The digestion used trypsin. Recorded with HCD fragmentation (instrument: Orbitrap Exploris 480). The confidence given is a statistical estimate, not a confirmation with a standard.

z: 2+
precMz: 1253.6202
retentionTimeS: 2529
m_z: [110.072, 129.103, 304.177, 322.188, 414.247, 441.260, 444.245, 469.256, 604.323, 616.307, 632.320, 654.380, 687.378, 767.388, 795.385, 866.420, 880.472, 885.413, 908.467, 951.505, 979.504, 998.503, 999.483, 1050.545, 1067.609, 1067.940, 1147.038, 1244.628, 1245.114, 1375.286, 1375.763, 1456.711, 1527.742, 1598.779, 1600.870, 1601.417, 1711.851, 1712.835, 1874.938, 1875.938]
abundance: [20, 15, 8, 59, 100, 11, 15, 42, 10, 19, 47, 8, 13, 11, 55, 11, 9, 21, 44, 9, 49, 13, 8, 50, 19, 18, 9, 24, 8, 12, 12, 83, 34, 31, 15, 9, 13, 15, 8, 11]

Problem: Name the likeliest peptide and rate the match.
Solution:
* ALHFYYLAAPDFVLGPDSDPAAR | very high

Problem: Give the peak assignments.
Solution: y4 at 414.247; y6 at 616.307; y9 at 885.413; y10 at 998.503; y12 at 1244.628; y14 at 1456.711; y15 at 1527.742; y16 at 1598.779; y18 at 1874.938; b3 at 322.188; b4 at 469.256; b5 at 632.320; b6 at 795.385; b7 at 908.467; b8 at 979.504; b9 at 1050.545; b3-H2O at 304.177; a4 at 441.260; a5 at 604.323; a6 at 767.388; a7 at 880.472; a8 at 951.505; parent-NH3^2 at 1245.114; imm H at 110.072; y18+i at 1875.938